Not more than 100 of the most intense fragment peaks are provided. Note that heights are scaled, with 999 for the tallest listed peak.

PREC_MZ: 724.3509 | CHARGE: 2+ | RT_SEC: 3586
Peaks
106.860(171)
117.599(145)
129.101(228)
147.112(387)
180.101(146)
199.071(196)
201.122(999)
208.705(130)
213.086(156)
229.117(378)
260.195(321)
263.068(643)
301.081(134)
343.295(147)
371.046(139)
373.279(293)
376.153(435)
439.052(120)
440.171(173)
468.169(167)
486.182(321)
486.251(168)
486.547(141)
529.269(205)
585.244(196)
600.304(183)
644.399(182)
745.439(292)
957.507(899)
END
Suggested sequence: DLM[+15.9949]DPDTGDVILK
Confidence in the match: firm
Lower-ranked matches: none in contention
Modifications: oxidation on M3; Elemental formula: C61H102N14O24S; Monoisotopic mass: 1446.6912 Da; Mass error: -2.7 ppm; Matched intensity: 71%; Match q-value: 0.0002; Source protein: DNA-directed RNA polymerase subunit beta (rpoB, A0A0K2GAJ6); Position in protein: 995-1007; Measured neutral mass: 1446.687 Da
Fragment assignments: y1-H2O = 129.10, y1 = 147.11, a2 = 201.12, int. DP = 213.09, b2 = 229.12, y2 = 260.20, int. M[+15.9949]D = 263.07, y3 = 373.28, b3 = 376.15, int. PDTGD = 486.18, int. PDTGDV = 585.24, y6 = 644.40, y7 = 745.44, y9 = 957.51

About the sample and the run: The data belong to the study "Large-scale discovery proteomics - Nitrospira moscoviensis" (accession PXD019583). Taxonomy: Nitrospira moscoviensis. Sample details: run type: fraction series; strain: M-1; genome: NZ_CP011801.1; material: cells; medium: NOB mineral salts medium with nitrite; setting: membrane bioreactor, steady state; extract: soluble protein fraction, high pH reversed-phase fractionated; fraction: high pH fraction 2. Peptides were generated by digestion with trypsin. The spectra were recorded on Q Exactive.